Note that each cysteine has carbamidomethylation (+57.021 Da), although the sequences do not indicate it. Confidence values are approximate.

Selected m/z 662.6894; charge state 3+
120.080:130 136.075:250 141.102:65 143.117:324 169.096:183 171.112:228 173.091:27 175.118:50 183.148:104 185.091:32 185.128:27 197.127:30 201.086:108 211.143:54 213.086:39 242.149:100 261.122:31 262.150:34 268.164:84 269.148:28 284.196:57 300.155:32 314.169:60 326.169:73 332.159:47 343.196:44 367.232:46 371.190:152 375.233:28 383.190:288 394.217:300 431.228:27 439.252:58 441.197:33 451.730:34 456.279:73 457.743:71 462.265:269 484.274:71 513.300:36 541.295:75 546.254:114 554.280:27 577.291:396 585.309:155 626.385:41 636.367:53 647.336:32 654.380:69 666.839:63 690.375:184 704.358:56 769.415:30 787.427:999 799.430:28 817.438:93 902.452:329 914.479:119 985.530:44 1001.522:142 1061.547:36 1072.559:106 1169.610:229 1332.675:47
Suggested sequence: GIAELGIYPAVDPLDSISR - very high
Formula: C89H144N22O29
Calculated monoisotopic mass: 1985.0470 Da
Backbone bonds with an ion: 17 of 18
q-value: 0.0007
Observed mass: 1985.046 Da
Order not shown by the fragments: G1-I2
Peak labels: Imm-Y 136.08, int PA-CO 141.10, a2 143.12, int PA 169.10, b2 171.11, int AE-CO 173.09, y1 175.12, int PL-CO 183.15, int DP-CO 185.09, int IA 185.13, int AE 201.09, int PL 211.14, int DP 213.09, b3 242.15, int YP 261.12, y2 262.15, int PAV 268.16, int LGI 284.20, int ELG 300.16, int IAE 314.17, int DPL 326.17, int YPA 332.16, a4 343.20, b4 371.19, y3 375.23, int PAVD 383.19, y7++ 394.22, int GIYP 431.23, int DPLD 441.20, y8++ 451.73, a5 456.28, y4 462.27, b5 484.27, a6 513.30, b6 541.30, y5 577.29, y11++ 585.31, a7 626.39, b7-H2O 636.37, b7 654.38, y12++ 666.84, y6 690.38, y7-H2O 769.42, y7 787.43, b8-H2O 799.43, b8 817.44, y8 902.45, b10 985.53, y9 1001.52, y10 1072.56, y11 1169.61, y12 1332.68

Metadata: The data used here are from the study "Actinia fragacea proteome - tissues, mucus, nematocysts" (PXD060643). Sampled organism(s): Actinia fragacea. Experimental condition: extract: SDT buffer protein extract, trypsin digest. The protease here was trypsin. Spectra were recorded on Q Exactive HF using HCD fragmentation.